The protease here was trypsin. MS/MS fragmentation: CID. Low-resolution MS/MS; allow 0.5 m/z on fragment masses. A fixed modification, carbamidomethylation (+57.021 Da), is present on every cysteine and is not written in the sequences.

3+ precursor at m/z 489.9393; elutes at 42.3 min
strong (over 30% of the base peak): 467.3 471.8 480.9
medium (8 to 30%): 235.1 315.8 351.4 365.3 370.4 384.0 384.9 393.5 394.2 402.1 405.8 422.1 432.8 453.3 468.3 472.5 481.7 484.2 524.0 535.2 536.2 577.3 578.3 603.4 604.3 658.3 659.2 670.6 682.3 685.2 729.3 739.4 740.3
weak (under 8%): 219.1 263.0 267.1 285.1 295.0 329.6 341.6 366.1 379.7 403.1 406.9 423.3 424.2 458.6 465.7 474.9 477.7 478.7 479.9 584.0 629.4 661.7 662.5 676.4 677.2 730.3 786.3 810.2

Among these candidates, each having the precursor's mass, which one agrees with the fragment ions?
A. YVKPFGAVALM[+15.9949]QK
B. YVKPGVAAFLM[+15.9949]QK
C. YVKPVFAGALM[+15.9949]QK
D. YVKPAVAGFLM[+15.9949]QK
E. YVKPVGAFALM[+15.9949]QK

Choose D, YVKPAVAGFLM[+15.9949]QK.

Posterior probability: 99%
Ion assignments:
mz,ion
422.1,y3
535.2,y4
682.3,y5
341.6,y5^2+
739.4,y6
370.4,y6^2+
405.8,y7^2+
603.4,y11^2+
263.0,b2
658.3,b6
329.6,b6^2+
729.3,b7
365.3,b7^2+
786.3,b8
467.3,b9^2+
524.0,b10^2+
235.1,a2
536.2,y4 isotope
730.3,b7 isotope